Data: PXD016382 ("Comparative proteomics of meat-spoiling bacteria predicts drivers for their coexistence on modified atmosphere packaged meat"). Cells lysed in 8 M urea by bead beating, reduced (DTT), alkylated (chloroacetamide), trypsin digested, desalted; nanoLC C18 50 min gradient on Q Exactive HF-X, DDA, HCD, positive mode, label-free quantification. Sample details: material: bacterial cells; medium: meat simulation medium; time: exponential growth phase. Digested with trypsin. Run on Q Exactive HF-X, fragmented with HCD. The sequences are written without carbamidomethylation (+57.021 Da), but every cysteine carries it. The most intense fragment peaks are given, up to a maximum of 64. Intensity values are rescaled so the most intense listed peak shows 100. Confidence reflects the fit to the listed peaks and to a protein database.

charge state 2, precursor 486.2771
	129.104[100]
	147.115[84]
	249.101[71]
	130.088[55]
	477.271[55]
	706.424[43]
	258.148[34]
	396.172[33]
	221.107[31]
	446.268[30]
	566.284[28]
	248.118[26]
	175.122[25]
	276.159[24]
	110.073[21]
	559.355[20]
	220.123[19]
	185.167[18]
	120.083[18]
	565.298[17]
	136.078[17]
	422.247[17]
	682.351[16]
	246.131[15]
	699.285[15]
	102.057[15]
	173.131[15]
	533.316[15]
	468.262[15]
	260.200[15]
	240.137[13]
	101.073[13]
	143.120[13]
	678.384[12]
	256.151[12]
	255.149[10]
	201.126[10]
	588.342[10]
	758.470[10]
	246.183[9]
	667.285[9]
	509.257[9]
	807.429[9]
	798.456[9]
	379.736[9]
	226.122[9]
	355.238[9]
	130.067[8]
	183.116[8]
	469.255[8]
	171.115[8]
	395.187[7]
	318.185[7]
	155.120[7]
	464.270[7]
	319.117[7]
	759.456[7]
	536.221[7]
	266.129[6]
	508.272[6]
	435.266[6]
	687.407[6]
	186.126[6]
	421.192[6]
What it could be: {"QHFLGIEK": 0.99}
PTMs: none; Formula: C45H70N12O12; Error: +16.5 ppm; Explained intensity: 65%; Bond coverage: 6 of 7; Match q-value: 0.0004; Stretches of unproven order: G5-I6
Peak assignments:
| m/z | ion |
|---|---|
| 101.073 | a1 |
| 102.057 | immonium E |
| 110.073 | immonium H |
| 120.083 | immonium F |
| 129.104 | y1-H2O |
| 130.088 | y1-NH3 |
| 143.120 | internal LG-CO |
| 147.115 | y1 |
| 171.115 | internal LG |
| 248.118 | b2-H2O |
| 249.101 | b2-NH3 |
| 258.148 | y2-H2O |
| 266.129 | b2 |
| 276.159 | y2 |
| 318.185 | internal FLG |
| 395.187 | b3-H2O |
| 396.172 | b3-NH3 |
| 422.247 | y7++ |
| 446.268 | y4 |
| 477.271 | parent-H2O++ |
| 508.272 | b4-H2O |
| 509.257 | b4-NH3 |
| 559.355 | y5 |
| 565.298 | b5-H2O |
| 566.284 | b5-NH3 |
| 678.384 | b6-H2O |
| 706.424 | y6 |
| 807.429 | b7-H2O |